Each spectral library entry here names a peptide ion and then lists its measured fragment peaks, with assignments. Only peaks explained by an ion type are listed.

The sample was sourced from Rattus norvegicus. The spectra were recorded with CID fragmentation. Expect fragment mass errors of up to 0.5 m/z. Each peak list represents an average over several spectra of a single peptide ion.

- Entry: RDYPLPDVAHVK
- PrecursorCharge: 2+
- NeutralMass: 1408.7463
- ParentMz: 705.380
| mz | abundance | assignment |
| ----- | ----- | ----- |
| 583.0 | 100 | b10^2+ |
| 632.4 | 97 | b11^2+ |
| 857.4 | 97 | b7 |
| 696.6 | 65 | p-H2O^2+ |
| 553.4 | 58 | y5 |
| 1027.4 | 56 | b9 |
| 858.4 | 20 | b7 isotope |
| 645.3 | 19 | b5 |
| 1164.5 | 18 | b10 |
| 1028.5 | 16 | b9 isotope |
| 618.5 | 16 | y11-H2O^2+ |
| 956.3 | 16 | b8 |
| 1138.5 | 14 | y10 |
| 765.5 | 9 | y7 |
| 272.2 | 7 | b2 |
| 554.5 | 6 | y5 isotope |
| 957.3 | 5 | b8 isotope |
| 435.3 | 5 | b3 |
| 1253.5 | 5 | y11 |
| 1263.6 | 5 | b11 |
| 840.4 | 4 | b7-NH3 |
| 975.6 | 4 | y9 |
ID confidence: confident, 99%